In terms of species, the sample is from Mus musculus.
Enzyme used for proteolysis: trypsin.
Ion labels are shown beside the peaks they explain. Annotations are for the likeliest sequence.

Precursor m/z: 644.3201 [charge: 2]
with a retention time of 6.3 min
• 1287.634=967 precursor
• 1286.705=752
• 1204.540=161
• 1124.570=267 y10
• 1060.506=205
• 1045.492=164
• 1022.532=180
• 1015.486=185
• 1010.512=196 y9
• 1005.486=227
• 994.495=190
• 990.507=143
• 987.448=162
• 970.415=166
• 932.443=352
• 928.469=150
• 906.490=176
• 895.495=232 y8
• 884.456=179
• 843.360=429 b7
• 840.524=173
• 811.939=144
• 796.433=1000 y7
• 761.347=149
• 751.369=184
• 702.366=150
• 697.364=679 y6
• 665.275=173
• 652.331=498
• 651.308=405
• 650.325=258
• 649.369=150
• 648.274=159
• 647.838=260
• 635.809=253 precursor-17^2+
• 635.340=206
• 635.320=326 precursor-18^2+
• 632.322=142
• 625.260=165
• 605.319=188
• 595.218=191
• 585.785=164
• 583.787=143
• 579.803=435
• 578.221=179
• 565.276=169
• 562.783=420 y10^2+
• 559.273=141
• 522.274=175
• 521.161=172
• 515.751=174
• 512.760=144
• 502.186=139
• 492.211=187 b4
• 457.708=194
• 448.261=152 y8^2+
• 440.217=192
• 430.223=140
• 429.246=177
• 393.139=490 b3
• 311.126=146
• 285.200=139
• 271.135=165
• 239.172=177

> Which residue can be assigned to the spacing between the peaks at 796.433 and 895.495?
The difference is 99.062, which corresponds to valine (V), residue mass 99.068.

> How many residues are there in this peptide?
Residues: 11.

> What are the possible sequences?
YNDVVHDLGQK [99%]

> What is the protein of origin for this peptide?
Protein TALPID3 (Talpid3, E9PV87), residues 440 to 450; it is shared, with other genes numbering 2.